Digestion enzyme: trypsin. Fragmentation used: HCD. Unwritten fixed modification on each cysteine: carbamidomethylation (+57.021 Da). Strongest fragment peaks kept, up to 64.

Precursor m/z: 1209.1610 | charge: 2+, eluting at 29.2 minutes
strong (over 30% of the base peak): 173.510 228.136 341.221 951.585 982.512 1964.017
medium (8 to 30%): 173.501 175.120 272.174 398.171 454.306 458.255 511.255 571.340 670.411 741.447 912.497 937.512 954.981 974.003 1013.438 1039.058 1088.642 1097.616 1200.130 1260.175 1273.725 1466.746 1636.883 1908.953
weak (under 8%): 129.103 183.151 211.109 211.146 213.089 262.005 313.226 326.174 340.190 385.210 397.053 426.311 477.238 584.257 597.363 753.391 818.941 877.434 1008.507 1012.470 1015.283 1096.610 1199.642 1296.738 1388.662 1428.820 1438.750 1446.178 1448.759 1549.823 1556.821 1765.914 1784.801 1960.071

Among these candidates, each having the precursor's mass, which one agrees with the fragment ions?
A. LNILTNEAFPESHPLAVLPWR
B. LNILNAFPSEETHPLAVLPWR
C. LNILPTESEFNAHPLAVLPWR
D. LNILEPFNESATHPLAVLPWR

Candidate C. The b and y ion matches total 15 for A, 15 for B, 19 for C and 15 for D.

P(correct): 99%
Interpreted peaks:
175.120,y1
183.151,int LP-CO
211.109,b2-NH3
211.146,int LP
228.136,b2
313.226,a3
341.221,b3
426.311,a4
454.306,b4
458.255,y3
571.340,y4
670.411,y5
741.447,y6
818.941,y14 2+
951.585,y8
974.003,y17-NH3 2+
982.512,y17 2+
1039.058,y18 2+
1088.642,y9
1273.725,y11
1438.750,a13
1466.746,b13
1636.883,y14
1765.914,y15
1960.071,b18
1964.017,y17